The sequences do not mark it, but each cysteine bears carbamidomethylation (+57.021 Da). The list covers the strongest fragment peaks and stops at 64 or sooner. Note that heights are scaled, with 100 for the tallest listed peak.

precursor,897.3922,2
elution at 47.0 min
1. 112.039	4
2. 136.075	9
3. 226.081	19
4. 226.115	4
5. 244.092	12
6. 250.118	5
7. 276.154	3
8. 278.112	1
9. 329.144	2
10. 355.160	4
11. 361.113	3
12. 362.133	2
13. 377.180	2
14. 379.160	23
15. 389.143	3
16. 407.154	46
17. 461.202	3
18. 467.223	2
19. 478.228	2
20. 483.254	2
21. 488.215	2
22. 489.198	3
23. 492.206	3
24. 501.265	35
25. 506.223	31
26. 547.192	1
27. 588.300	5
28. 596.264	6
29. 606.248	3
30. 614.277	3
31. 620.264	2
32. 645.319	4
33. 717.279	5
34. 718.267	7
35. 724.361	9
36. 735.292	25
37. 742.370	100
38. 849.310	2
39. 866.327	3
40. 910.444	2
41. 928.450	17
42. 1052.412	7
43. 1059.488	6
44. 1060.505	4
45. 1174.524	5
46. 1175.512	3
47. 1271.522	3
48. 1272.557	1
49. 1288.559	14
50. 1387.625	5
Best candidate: (ac)-SNYVNDMWPGSPQEK, very strong, 99%
Modifications: acetylation on the N-terminus
Chemical formula: C78H112N20O27S
Precursor mass error: -1.6 ppm
Backbone bonds with an ion: 11 of 14
Taxon: Homo sapiens
Measured neutral mass: 1792.770 Da
Interpreted peaks: {"276.154": "y2", "501.265": "y4", "588.300": "y5", "645.319": "y6", "742.370": "y7", "928.450": "y8", "1059.488": "y9", "1174.524": "y10", "1288.559": "y11", "1387.625": "y12", "244.092": "b2", "407.154": "b3", "506.223": "b4", "620.264": "b5", "735.292": "b6", "866.327": "b7", "1052.412": "b8", "483.254": "y4-H2O", "724.361": "y7-H2O", "910.444": "y8-H2O", "1271.522": "y11-NH3", "226.081": "b2-H2O", "389.143": "b3-H2O", "488.215": "b4-H2O", "489.198": "b4-NH3", "717.279": "b6-H2O", "718.267": "b6-NH3", "849.310": "b7-NH3", "379.160": "a3", "478.228": "a4", "250.118": "int. NY-CO", "278.112": "int. NY", "329.144": "int. VND", "355.160": "int. PQE", "377.180": "int. NYV", "467.223": "int. PGSPQ", "492.206": "int. YVND", "547.192": "int. NDMW", "596.264": "int. PGSPQE", "136.075": "immonium Y"}

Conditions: The sample material stems from Homo sapiens. Proteins were proteolysed with trypsin. Fragmentation was carried out by HCD.